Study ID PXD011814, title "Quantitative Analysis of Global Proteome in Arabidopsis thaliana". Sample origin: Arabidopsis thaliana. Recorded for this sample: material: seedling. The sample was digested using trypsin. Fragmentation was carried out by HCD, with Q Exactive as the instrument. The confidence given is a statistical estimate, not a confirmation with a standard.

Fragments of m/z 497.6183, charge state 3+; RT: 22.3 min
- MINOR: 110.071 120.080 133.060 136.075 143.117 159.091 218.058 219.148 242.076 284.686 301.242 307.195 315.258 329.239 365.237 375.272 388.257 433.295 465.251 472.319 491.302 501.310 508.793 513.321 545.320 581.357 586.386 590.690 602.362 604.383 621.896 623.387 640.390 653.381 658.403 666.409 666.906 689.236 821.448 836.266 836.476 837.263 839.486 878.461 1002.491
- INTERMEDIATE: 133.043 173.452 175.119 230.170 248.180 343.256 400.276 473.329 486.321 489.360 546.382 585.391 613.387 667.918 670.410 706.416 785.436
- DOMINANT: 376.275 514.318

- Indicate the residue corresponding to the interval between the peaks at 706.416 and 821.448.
  The peaks are 115.032 apart, matching aspartate (D) with residue mass 115.027.

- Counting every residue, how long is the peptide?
  Residues: 10.

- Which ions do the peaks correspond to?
  376.275 y1, 489.360 y2, 546.382 y3, 706.416 y4, 821.448 y5, 878.461 y6, 343.256 b1, 400.276 b2, 514.318 b3, 613.387 b4, 670.410 b5, 785.436 b6, 1002.491 b8, 653.381 b5-NH3, 315.258 a1, 486.321 a3, 585.391 a4, 218.058 internal-C[+57.0215]G, 133.043 imm(C(cam)), 230.170 cleaved tag

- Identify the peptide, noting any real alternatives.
    [+229.1629]-IGNVGDC[+57.0215]GLK[+229.1629] | almost certain

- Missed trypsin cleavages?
  No site was missed.

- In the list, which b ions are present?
  b1, b2, b3, b4, b5, b6 and b8.

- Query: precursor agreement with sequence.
  The deviation from the calculated m/z of 497.6182 is +0.2 ppm.

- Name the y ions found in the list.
  y1, y2, y3, y4, y5 and y6.